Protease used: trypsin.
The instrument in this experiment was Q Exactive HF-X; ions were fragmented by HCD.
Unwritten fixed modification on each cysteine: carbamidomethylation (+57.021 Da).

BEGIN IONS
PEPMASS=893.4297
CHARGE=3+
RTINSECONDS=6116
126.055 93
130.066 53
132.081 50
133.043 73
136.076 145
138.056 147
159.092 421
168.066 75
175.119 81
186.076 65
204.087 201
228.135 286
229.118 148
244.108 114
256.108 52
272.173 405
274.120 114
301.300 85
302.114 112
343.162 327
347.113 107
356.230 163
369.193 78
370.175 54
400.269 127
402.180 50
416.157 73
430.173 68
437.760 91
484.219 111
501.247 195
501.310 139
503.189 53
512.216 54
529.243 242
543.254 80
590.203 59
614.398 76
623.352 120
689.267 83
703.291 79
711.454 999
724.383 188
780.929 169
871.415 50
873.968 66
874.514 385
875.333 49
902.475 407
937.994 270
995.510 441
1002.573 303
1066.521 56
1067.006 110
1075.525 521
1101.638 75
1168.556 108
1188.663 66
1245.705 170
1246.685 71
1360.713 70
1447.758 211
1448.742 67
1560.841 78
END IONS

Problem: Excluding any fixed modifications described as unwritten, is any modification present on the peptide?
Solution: Yes, it has deamidation on N7.

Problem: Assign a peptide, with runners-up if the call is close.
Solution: {"GGLDWCN[+0.9840]AGWLSDGSVQYPITKPR": "99%"}

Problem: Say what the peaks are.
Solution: 133.043 (immonium C(cam)), 136.076 (immonium Y), 159.092 (immonium W), 175.119 (y1+), 228.135 (b3+), 229.118 (internal LD), 244.108 (internal GW), 272.173 (y2+), 274.120 (internal DW-CO), 302.114 (internal DW), 343.162 (b4+), 356.230 (y6++), 400.269 (y3+), 430.173 (internal N[+0.9840]AGW), 437.760 (y7++), 501.247 (a5+), 501.310 (y4+), 529.243 (b5+), 614.398 (y5+), 623.352 (y11++), 689.267 (b6+), 711.454 (y6+), 724.383 (y13++), 780.929 (y14++), 873.968 (y15++), 874.514 (y7+), 875.333 (b8+), 902.475 (y16++), 937.994 (y17++), 995.510 (y18++), 1002.573 (y8+), 1066.521 (y19-H2O++), 1067.006 (y19-NH3++), 1075.525 (y19++), 1101.638 (y9+), 1168.556 (y20++), 1188.663 (y10+), 1245.705 (y11+), 1360.713 (y12+), 1447.758 (y13+), 1560.841 (y14+)